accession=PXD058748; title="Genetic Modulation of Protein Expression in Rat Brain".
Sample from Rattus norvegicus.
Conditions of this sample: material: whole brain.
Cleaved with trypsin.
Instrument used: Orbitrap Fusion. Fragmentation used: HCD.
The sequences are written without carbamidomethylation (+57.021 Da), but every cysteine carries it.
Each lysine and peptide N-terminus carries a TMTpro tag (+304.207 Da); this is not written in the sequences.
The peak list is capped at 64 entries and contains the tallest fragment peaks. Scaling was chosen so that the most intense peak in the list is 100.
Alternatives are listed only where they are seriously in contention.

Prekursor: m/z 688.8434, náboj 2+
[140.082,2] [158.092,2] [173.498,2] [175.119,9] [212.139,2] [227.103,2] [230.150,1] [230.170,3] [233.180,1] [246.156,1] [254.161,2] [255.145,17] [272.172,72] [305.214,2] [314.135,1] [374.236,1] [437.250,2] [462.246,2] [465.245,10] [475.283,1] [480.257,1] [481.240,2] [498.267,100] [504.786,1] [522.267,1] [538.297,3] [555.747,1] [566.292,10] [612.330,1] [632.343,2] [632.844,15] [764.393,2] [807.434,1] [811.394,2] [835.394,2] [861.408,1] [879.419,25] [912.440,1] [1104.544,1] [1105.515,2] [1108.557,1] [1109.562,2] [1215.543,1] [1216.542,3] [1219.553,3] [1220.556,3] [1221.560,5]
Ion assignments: 175.119 -> y1; 272.172 -> y2; 498.267 -> y4; 811.394 -> y7; 912.440 -> y8; 465.245 -> b1; 566.292 -> b2; 764.393 -> b4; 879.419 -> b5; 1105.515 -> b7; 158.092 -> y1-NH3; 254.161 -> y2-H2O; 255.145 -> y2-NH3; 480.257 -> y4-H2O; 481.240 -> y4-NH3; 861.408 -> b5-H2O; 437.250 -> a1; 538.297 -> a2; 227.103 -> int PE; 314.135 -> int PTD; 305.214 -> intact tag
Sequence: CTPTDPEPR
Match confidence: very strong
PTMs: only the fixed ones | Chemical formula: C51[13C]7H94N14[15N]2O20S | Monoisotopic mass: 1375.6727 Da | Precursor error: -0.3 ppm | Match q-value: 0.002 | Organism: Rattus norvegicus | Precursor neutral mass: 1375.672 Da | Residues the ladder does not order: P3-T4, P6-E7